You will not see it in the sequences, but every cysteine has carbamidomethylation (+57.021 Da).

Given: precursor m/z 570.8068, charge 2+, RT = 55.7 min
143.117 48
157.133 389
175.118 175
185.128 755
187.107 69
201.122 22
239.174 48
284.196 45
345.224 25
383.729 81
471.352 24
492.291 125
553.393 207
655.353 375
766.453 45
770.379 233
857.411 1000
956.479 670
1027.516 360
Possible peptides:
1. LAVSN[+0.9840]YFVAR [99%]
Modifications: deamidation on N5
Elemental formula: C53H81N13O15
Theoretical neutral mass: 1139.5975 Da
Precursor error: +1.3 ppm
Share of listed intensity explained: 90%
Explained peaks:
143.117 48 n/a
157.133 389 a2
175.118 175 y1
185.128 755 b2
187.107 69 internal-VS
201.122 22 n/a
239.174 48 n/a
284.196 45 b3
345.224 25 y3
383.729 81 n/a
471.352 24 n/a
492.291 125 y4
553.393 207 n/a
655.353 375 y5
766.453 45 n/a
770.379 233 y6
857.411 1000 y7
956.479 670 y8
1027.516 360 y9

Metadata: Calculus demineralized in EDTA, SP3 protocol (GuHCl, TCEP, CAA, magnetic beads), trypsin digestion, C18 StageTip desalting; nanoACQUITY C18 HSS T3 nanoLC, Q Exactive DDA top-12 HCD, positive mode. Sample details: extract: SP3 protein extraction, tryptic peptides. Digested with trypsin. Instrument of acquisition: Q Exactive.